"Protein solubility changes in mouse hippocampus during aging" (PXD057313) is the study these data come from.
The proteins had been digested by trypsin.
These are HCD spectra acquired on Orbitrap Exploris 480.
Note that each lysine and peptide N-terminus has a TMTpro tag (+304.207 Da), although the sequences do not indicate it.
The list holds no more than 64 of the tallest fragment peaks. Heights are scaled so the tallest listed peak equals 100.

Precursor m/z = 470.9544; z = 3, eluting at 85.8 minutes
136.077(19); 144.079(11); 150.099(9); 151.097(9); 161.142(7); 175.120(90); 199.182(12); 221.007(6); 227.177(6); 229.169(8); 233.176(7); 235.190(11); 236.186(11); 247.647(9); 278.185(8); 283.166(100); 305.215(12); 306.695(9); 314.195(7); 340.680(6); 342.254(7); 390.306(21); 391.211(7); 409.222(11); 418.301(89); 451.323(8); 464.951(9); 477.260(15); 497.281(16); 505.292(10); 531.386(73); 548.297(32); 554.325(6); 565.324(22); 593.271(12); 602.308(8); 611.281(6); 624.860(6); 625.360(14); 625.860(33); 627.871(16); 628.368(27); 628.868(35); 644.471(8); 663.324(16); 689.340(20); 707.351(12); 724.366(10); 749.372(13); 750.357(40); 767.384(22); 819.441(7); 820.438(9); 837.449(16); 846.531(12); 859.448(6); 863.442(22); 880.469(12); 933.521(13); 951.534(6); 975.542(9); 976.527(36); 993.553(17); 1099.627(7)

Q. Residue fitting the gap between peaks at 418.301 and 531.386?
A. Observed 113.085, residue mass 113.084, matched to leucine or isoleucine (L/I).

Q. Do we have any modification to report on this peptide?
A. The answer is no.

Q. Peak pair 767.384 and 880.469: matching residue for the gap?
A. Delta = 113.085; match: leucine or isoleucine (L/I) (residue mass 113.084).

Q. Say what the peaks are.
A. 175.120 y1, 247.647 y3++, 565.324 y4, 283.166 y4++, 340.680 y5++, 767.384 y6, 880.469 y7, 993.553 y8, 497.281 y8++, 418.301 b1, 531.386 b2, 644.471 b3, 846.531 b5, 314.195 y2-NH3, 477.260 y3-NH3, 548.297 y4-NH3, 663.324 y5-NH3, 749.372 y6-H2O, 750.357 y6-NH3, 863.442 y7-NH3, 975.542 y8-H2O, 976.527 y8-NH3, 390.306 a1, 464.951 precursor-H2O+++, 199.182 internal-LI-CO, 227.177 internal-LI, 391.211 internal-AYR, 136.077 imm. Y, 305.215 tag ion

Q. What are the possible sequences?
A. ILISDAYRR
Conf.: confident

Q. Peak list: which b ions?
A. b1, b2, b3 and b5.

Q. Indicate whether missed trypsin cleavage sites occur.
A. Count: 1. Location: after R8.

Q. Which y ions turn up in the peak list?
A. y1, y3, y4, y5, y6, y7 and y8.

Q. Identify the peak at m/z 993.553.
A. Ion: y8. m/z: 993.553. Corresponds to the last 8 residues (LISDAYRR), charge 1+.